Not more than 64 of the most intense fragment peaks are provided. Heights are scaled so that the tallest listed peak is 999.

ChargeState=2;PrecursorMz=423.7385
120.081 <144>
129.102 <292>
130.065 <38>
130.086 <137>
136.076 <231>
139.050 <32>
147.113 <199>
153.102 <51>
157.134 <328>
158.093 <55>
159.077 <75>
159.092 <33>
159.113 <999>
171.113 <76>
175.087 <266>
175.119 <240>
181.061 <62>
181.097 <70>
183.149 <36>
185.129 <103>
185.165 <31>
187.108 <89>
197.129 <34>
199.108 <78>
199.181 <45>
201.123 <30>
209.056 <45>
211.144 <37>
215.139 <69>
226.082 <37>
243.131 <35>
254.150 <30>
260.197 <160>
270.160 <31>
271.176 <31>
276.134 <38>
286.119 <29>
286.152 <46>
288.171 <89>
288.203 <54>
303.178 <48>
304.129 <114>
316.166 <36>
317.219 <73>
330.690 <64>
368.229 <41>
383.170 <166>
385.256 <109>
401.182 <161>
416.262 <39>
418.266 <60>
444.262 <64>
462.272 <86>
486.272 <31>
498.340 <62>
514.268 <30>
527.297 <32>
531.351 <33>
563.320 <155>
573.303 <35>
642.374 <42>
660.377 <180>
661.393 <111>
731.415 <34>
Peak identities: y1 147.11, y2 260.20, y3 462.27, y4 563.32, y5 660.38, y5²⁺ 330.69, b2 187.11, y1-H2O 129.10, y1-NH3 130.09, y3-H2O 444.26, a2 159.11, internal-PTW[+15.9949]-H2O 383.17, internal-PTW[+15.9949] 401.18, internal-PTW[+15.9949]L 514.27, immonium W 159.09
Peptide call: SVPTW[+15.9949]LK [0.90]
Mods: oxidation on W5
Precursor mass error: -2.7 ppm
Matched intensity: 45%
Bonds covered: 5 of 6
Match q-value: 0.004
Precursor neutral mass: 845.462 Da
Stretches of unproven order: S1-V2

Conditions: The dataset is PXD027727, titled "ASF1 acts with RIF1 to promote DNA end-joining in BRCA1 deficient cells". Organism of origin: Homo sapiens. Experimental condition: strain: HEK293T; material: cells; genotype: overexpression of SFB-tagged ASF1B; treatment: bait: SFB-ASF1B; extract: tandem affinity purification. Digestion was done with trypsin. Spectra from Q Exactive HF, fragmentation method HCD.